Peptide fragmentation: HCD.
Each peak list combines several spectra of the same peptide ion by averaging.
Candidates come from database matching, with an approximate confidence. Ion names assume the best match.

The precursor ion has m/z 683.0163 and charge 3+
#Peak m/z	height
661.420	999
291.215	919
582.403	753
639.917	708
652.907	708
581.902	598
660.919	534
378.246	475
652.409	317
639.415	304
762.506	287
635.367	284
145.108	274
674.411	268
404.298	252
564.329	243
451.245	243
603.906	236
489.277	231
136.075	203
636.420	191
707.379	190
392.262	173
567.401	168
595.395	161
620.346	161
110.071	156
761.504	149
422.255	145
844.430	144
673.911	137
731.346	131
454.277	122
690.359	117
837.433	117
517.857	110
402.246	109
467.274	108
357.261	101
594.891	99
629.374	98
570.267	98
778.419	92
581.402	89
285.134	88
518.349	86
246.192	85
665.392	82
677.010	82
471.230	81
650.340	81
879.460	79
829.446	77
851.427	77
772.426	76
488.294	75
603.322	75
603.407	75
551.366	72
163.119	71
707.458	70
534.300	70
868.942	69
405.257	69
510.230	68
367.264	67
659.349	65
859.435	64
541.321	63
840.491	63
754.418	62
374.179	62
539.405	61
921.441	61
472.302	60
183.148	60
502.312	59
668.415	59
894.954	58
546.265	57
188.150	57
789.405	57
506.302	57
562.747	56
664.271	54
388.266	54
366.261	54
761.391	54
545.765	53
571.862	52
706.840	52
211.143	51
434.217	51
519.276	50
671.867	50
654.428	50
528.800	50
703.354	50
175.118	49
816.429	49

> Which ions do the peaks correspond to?
110.071 immonium H
136.075 immonium Y
145.108 tag ion
291.215 y1
374.179 b2
434.217 y2-NH3
451.245 y2
471.230 b3
545.765 y8²⁺
546.265 y8²⁺ isotope
564.329 y3
635.367 y4
650.340 y10-NH3²⁺
677.010 prec-H2O³⁺
703.354 a5
706.840 b11²⁺
731.346 b5
772.426 y5
816.429 a6
829.446 y6
837.433 y13²⁺
844.430 b6

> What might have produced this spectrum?
1) [iTRAQ4plex]-DNPPYLLTC[Carbamidomethyl]GHAIC[Carbamidomethyl]K[iTRAQ4plex] - 99%

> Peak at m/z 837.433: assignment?
The signal at m/z 837.433 corresponds to y13²⁺, namely the last 13 residues (PPYLLTCGHAICK), charge 2+.

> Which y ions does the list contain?
y1, y2, y3, y4, y5, y6, y8 and y13.

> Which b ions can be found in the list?
b2, b3, b5, b6 and b11.